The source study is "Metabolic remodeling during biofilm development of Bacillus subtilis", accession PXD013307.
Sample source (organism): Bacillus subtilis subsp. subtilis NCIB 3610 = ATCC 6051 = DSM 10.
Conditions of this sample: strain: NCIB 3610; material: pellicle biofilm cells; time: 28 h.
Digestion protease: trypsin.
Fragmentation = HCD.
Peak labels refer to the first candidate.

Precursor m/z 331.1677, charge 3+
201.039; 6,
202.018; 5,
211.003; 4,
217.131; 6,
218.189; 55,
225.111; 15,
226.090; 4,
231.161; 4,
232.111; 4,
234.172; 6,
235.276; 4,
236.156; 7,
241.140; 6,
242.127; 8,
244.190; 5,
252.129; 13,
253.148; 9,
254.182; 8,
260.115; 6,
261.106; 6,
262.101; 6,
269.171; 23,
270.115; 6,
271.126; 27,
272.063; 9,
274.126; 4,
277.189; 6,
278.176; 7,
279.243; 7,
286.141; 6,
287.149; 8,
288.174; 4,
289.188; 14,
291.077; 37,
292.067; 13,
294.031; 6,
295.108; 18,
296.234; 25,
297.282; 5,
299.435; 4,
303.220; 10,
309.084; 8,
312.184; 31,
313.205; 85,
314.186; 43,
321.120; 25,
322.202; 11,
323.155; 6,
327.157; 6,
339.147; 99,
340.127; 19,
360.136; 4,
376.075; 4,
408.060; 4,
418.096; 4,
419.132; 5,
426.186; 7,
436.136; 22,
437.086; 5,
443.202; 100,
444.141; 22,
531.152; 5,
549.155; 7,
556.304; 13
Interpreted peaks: 312.184 y2, 443.202 y3, 556.304 y4, 339.147 b3, 426.186 y3-NH3, 321.120 b3-H2O
Best candidate: HSNPLMHR - 98%
Modifications: none; Formula: C41H66N16O11S; Error: -0.5 ppm; Matched intensity: 29%; Backbone bonds with an ion: 4 of 7; Protein: Uncharacterized protein YceG (yceG, O34809); Position in protein: 120-127; Protein's organism: Bacillus subtilis; Measured neutral mass: 990.481 Da